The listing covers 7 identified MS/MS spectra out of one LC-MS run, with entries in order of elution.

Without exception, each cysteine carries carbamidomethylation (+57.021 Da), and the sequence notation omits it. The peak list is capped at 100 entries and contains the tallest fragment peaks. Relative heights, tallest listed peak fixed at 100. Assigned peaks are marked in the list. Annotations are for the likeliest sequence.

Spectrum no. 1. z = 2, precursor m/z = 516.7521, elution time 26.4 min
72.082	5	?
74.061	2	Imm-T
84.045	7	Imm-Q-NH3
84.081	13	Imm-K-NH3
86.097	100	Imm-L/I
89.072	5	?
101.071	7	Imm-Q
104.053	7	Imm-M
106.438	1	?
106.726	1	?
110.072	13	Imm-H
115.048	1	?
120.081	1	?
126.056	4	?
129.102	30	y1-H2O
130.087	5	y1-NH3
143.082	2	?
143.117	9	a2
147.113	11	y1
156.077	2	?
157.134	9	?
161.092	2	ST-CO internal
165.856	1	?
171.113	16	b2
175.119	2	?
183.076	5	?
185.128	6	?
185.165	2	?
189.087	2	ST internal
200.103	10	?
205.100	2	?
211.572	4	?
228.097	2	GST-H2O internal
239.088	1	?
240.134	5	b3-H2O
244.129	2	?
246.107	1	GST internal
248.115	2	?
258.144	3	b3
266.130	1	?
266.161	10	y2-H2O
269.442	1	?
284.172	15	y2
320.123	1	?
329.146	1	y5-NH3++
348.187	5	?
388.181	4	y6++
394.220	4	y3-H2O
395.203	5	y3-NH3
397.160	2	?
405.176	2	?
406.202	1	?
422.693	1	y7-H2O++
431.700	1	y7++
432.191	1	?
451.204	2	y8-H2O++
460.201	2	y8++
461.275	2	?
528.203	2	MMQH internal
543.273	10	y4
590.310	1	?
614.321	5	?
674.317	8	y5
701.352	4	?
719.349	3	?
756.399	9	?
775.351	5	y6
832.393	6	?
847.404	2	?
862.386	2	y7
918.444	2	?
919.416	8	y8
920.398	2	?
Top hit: LGSTMMQHK (0.99)

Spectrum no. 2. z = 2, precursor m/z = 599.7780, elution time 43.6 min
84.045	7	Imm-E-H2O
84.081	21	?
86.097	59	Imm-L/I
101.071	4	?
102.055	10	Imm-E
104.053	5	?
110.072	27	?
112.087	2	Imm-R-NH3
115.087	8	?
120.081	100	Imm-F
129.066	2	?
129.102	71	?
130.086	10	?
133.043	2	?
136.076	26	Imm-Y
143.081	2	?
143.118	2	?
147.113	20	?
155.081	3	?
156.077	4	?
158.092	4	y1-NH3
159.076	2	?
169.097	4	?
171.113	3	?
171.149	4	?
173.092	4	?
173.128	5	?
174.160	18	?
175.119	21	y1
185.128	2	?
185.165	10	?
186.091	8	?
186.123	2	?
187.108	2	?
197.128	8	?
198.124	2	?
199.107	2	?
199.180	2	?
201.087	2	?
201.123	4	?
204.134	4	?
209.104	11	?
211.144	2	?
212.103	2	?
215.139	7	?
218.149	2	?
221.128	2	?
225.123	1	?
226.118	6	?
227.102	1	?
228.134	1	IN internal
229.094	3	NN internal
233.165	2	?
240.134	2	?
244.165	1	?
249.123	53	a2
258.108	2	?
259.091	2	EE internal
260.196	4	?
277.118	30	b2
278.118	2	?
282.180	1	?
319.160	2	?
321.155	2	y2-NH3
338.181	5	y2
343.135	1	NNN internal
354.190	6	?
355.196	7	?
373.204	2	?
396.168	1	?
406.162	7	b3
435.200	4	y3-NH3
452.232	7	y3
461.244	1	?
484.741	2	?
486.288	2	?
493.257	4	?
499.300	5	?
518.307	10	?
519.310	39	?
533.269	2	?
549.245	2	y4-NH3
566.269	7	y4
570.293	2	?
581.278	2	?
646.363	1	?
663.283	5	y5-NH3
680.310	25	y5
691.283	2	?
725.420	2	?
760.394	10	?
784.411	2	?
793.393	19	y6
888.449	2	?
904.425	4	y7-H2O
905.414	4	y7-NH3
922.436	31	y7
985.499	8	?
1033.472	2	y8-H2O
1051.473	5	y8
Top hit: FEEINNNYR (0.99)

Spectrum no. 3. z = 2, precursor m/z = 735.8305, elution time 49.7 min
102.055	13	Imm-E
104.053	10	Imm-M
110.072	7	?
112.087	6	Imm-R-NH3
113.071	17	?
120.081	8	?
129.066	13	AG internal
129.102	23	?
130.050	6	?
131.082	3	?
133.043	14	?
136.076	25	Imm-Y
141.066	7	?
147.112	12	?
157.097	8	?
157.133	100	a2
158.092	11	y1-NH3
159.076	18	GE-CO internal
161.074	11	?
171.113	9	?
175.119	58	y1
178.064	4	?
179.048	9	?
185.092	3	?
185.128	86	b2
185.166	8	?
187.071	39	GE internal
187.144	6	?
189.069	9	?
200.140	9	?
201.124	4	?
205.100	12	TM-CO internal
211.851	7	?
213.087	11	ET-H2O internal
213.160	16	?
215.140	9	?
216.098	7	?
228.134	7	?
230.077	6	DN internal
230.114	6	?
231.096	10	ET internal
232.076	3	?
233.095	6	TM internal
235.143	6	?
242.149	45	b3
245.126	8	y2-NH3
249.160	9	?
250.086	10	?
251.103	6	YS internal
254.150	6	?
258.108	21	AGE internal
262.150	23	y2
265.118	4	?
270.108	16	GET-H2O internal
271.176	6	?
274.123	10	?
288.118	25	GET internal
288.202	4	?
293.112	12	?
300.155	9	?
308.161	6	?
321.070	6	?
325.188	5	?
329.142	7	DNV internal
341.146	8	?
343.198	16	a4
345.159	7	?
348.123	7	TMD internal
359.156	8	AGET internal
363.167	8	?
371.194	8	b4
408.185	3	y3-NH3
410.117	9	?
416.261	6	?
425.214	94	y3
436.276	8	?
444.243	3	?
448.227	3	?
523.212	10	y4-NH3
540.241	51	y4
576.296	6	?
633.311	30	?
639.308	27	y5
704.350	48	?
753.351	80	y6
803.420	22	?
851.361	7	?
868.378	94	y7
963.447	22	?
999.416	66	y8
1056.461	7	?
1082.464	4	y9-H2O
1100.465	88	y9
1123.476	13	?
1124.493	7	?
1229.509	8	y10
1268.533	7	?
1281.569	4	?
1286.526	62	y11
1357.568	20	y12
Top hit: LAGETMDNVDYSR (0.99)

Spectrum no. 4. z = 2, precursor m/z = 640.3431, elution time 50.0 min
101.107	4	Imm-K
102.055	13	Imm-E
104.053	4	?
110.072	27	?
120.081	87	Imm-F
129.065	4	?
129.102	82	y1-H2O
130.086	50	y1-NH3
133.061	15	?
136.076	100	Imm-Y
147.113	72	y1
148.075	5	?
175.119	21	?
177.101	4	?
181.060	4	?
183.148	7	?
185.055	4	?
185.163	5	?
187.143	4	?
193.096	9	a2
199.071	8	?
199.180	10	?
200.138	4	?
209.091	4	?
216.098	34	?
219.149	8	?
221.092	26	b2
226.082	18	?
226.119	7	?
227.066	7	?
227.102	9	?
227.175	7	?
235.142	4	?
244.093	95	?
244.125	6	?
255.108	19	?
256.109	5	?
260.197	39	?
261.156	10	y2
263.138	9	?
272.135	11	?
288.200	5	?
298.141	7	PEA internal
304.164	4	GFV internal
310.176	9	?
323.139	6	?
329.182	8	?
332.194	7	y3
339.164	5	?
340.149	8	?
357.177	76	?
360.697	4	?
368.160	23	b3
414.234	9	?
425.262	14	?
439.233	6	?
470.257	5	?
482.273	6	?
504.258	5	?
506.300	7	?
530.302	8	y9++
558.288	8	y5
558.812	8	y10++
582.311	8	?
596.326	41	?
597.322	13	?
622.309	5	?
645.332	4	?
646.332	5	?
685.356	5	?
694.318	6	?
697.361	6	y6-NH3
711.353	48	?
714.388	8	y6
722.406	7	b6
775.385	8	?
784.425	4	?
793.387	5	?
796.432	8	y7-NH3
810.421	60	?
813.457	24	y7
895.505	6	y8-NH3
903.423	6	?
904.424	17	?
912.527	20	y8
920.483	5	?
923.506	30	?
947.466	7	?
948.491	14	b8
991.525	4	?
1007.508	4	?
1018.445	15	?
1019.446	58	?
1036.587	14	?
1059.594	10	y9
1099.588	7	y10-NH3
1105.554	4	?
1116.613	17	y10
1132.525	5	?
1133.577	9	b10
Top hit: YGFVVRPEANK (0.99)
Apparently also in the isolation window: DRPIYEEDLK (2+, m/z 639.32): y2 260.20, b2 272.14, b4 482.27, b5 645.33, b7 903.42, b8 1018.45

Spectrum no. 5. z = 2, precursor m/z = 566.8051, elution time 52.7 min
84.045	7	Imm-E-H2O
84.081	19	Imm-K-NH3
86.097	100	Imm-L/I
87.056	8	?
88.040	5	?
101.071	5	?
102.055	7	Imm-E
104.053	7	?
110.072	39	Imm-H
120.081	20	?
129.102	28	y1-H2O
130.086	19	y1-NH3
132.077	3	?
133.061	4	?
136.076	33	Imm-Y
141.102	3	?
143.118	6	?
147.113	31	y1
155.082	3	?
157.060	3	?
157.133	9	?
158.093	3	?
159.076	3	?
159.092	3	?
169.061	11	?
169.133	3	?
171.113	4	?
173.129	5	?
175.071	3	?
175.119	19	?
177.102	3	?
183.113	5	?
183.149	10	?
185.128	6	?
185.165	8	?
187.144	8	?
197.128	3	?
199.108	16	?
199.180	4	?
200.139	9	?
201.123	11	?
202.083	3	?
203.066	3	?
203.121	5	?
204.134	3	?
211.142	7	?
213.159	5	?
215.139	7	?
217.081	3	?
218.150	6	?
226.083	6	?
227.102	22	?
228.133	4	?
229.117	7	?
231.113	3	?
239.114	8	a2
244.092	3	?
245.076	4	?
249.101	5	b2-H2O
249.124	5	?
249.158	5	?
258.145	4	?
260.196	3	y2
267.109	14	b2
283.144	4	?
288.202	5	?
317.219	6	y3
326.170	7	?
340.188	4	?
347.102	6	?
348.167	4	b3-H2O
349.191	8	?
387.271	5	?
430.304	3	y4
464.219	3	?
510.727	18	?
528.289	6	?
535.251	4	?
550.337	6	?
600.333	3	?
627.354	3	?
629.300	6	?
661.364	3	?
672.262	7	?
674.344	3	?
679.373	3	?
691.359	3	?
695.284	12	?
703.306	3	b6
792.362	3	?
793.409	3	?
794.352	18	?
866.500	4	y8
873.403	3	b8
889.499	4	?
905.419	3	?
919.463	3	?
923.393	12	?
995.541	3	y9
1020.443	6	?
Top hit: HEVSSYLGIK (0.99)
Apparently also in the isolation window: IPEVCADMAK (2+, m/z 567.27): y2 218.15, b3 340.19, y3 349.19, y4 464.22, y5 535.25, y6 695.28, y7 794.35, y8 923.39, y9 1020.44

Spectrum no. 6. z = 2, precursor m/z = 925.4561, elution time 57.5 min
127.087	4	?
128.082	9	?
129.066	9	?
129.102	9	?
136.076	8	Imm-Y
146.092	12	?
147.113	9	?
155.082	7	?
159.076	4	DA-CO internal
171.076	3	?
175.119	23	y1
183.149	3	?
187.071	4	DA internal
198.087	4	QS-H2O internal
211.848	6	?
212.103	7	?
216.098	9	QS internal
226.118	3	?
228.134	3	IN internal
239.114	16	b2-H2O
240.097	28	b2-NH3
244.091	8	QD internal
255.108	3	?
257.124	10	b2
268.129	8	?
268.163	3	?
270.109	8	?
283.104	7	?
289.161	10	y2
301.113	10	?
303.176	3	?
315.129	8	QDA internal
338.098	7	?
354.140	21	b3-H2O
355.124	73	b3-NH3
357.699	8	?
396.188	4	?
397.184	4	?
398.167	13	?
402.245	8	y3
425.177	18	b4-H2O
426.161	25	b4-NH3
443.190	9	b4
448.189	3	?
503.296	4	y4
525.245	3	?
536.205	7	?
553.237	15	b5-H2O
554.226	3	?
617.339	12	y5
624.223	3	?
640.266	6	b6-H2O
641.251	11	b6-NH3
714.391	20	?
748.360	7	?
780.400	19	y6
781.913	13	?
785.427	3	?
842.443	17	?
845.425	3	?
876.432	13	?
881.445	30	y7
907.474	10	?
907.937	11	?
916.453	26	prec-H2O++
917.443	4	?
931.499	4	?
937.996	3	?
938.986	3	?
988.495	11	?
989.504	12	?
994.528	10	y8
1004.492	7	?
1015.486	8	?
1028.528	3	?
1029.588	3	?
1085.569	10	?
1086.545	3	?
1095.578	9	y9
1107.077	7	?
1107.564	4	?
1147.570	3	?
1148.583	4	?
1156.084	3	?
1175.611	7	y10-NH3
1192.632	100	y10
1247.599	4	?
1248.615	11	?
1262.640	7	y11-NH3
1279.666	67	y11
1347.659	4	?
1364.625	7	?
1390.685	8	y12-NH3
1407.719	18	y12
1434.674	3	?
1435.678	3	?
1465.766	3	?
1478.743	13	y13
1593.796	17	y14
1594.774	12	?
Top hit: QQDAQSPTLTYNTINR (0.99)

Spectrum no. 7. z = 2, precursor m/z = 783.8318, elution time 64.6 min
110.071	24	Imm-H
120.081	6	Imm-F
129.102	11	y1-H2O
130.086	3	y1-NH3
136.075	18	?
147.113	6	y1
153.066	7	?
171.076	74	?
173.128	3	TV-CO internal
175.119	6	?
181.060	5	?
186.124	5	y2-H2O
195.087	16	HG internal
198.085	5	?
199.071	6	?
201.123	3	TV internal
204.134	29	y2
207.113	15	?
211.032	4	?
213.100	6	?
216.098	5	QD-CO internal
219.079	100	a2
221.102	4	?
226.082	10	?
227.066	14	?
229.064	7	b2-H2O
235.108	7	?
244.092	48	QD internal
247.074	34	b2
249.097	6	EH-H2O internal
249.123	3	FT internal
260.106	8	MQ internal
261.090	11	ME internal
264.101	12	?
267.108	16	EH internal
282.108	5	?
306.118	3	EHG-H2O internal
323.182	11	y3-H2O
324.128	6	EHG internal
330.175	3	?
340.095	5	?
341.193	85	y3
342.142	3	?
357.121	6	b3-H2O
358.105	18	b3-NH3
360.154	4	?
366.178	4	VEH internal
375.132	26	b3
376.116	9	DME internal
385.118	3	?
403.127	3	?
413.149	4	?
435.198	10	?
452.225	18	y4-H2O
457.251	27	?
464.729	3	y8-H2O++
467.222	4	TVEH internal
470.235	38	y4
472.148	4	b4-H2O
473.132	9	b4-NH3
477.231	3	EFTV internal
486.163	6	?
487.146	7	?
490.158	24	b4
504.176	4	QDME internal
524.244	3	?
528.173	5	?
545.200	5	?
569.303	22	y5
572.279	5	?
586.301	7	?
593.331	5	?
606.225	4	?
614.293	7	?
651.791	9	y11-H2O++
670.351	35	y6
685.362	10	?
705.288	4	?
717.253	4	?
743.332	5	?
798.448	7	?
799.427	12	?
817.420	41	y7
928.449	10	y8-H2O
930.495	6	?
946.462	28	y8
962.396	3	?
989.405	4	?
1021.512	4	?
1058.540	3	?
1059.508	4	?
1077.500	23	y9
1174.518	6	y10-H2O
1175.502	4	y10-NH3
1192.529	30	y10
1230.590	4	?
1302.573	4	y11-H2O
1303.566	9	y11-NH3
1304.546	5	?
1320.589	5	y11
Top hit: DMQDMEFTVEHGK (0.99)

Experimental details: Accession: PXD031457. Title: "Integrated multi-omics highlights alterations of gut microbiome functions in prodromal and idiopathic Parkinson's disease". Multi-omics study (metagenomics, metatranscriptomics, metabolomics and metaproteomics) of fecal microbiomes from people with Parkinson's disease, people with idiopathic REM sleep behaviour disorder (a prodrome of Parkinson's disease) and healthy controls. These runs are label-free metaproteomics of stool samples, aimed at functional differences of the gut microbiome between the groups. Recorded for this sample: organism: human gut metagenome; material: feces. The peptides result from digestion with trypsin. Note that the instrument was Q Exactive HF.